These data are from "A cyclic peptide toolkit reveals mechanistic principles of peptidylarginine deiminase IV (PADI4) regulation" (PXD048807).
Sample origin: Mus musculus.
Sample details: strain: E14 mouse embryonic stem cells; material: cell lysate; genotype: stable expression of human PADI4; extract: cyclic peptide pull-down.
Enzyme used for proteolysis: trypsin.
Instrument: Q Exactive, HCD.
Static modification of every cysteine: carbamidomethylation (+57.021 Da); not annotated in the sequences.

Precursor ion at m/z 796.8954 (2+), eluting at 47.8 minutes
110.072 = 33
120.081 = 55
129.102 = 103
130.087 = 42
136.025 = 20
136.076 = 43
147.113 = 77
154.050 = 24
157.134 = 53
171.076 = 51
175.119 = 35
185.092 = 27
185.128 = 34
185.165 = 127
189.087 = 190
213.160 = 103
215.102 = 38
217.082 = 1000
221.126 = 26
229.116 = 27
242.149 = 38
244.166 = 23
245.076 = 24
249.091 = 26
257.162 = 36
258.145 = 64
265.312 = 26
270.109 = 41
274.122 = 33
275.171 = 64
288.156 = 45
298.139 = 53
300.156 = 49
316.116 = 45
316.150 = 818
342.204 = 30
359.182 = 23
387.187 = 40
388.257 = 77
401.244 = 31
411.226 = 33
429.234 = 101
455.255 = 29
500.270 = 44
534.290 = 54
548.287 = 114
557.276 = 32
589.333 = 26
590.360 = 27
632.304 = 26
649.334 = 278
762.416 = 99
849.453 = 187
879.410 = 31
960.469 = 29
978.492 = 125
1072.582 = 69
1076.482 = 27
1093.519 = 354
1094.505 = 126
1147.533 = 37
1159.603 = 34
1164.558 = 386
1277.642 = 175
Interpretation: SEVLADESITCLQK, 99%
Explained intensity: 83%
Source protein: Protein regulator of cytokinesis 1 (Prc1, Q99K43)
Protein's organism: Mus musculus
Ion assignments: 217.082 [b2], 316.150 [b3], 1164.558 [y10], 1093.519 [y9], 649.334 [y5], 189.087 [a2], 849.453 [y7], 1277.642 [y11], 185.165 [int. VL-CO], 978.492 [y8], 548.287 [y4], 213.160 [int. VL], 129.102 [y1-H2O], 429.234 [b4], 762.416 [y6], 147.113 [y1], 388.257 [y3], 258.145 [y2-NH3], 275.171 [y2], 157.134 [int. LA-CO], 298.139 [b3-H2O], 300.156 [int. LAD], 316.116 [int. ADE], 288.156 [a3], 500.270 [b5], 130.087 [y1-NH3], 242.149 [int. LQ], 1147.533 [y10-NH3], 257.162 [y2-H2O], 185.128 [int. LA], 274.122 [int. CL], 411.226 [b4-H2O], 342.204 [int. EVL], 1076.482 [y9-NH3], 632.304 [y5-NH3], 245.076 [int. DE]